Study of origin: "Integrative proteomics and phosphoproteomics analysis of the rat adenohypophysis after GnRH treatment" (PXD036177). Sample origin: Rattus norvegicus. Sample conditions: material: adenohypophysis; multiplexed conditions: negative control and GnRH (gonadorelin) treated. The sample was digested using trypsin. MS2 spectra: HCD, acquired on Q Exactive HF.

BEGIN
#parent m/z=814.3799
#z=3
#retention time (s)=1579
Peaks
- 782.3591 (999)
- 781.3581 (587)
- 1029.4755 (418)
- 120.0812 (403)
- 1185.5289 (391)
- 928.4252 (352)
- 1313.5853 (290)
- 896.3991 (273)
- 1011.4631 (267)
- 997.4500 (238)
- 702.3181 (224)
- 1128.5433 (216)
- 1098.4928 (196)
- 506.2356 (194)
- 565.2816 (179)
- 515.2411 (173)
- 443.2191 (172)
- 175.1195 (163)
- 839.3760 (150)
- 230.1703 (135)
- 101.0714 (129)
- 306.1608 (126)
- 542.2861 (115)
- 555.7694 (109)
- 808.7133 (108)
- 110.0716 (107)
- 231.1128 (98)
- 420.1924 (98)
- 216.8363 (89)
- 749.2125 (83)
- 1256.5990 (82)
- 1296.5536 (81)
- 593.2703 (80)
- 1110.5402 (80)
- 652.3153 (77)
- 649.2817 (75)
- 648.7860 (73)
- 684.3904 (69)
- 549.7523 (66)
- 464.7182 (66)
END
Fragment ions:
  175.1195 y1
  306.1608 y2
  443.2191 y3
  542.2861 y4
  702.3181 y5
  839.3760 y6
  420.1924 y6++
  896.3991 y7
  997.4500 y8
  1098.4928 y9
  549.7523 y9++
  1185.5289 y10
  593.2703 y10++
  1313.5853 y11
  565.2816 b3
  652.3153 b4
  781.3581 b5
  928.4252 b6
  1029.4755 b7
  1128.5433 b8
  1256.5990 b9
  1296.5536 y11-NH3
  648.7860 y11-NH3++
  1011.4631 b7-H2O
  1110.5402 b8-H2O
  101.0714 imm(Q)
  110.0716 imm(H)
  120.0812 imm(F)
  230.1703 cleaved tag
  649.2817 y11-NH3++ iso1
Best match: (+229.16)-YGDSEFTVQSTTGHC(+57.02)VHMR
Assignment confidence: 99%
Calculated mass: 2440.1103 Da
Error: +3.1 ppm
Intensity explained: 75%
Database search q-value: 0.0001
Source protein: Heterogeneous nuclear ribonucleoprotein F (Hnrnpf, Q794E4)
Taxon: Rattus norvegicus